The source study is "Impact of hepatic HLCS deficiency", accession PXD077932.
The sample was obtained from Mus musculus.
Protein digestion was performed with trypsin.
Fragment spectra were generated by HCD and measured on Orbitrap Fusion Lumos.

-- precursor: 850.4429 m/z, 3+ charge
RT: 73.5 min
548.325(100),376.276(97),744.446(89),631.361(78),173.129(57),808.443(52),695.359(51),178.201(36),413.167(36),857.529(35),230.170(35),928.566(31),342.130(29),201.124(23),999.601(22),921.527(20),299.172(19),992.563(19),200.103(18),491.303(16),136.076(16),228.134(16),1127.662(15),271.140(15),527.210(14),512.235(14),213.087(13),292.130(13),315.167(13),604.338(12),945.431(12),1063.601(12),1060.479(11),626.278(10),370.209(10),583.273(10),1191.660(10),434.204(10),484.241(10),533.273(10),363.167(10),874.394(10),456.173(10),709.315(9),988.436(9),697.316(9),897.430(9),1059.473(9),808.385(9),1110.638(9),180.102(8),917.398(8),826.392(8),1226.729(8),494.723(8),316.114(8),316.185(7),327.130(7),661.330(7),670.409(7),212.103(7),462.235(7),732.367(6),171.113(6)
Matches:
  SINPDEAVAYGAAVQAAILM(+15.99)GDK(+229.16) 99%
Calculated mass: 2548.3046 Da
Precursor error: +0.9 ppm
Backbone bonds with an ion: 13 of 22
Precursor neutral mass: 2548.307 Da
Order not shown by the fragments: S1-I2, P4-V8, Y10-V14
Annotated peaks:
immonium Y 136.076
internal-AV 171.113
a(2) 173.129
internal-QA 200.103
b(2) 201.124
internal-NP 212.103
internal-PD 213.087
internal-IN 228.134
intact tag 230.170
internal-QAA 271.140
internal-AYG 292.130
internal-AVQ 299.172
b(3) 315.167
internal-DEA 316.114
internal-NPD 327.130
internal-PDE 342.130
internal-AYGA 363.167
internal-AAVQ 370.209
y(1) 376.276
internal-PDEA 413.167
internal-NPDE 456.173
y(2) 491.303
internal-PDEAV 512.235
y(3) 548.325
internal-PDEAVA 583.273
y(4)-64 631.361
y(4) 695.359
b(7)-18 709.315
y(5)-64 744.446
b(8)-18 808.385
y(5) 808.443
b(8) 826.392
y(6)-64 857.529
b(9) 897.430
y(6) 921.527
y(7)-64 928.566
y(7) 992.563
y(8)-64 999.601
y(8) 1063.601
y(9)-64 1127.662
y(9) 1191.660
y(10)-64 1226.729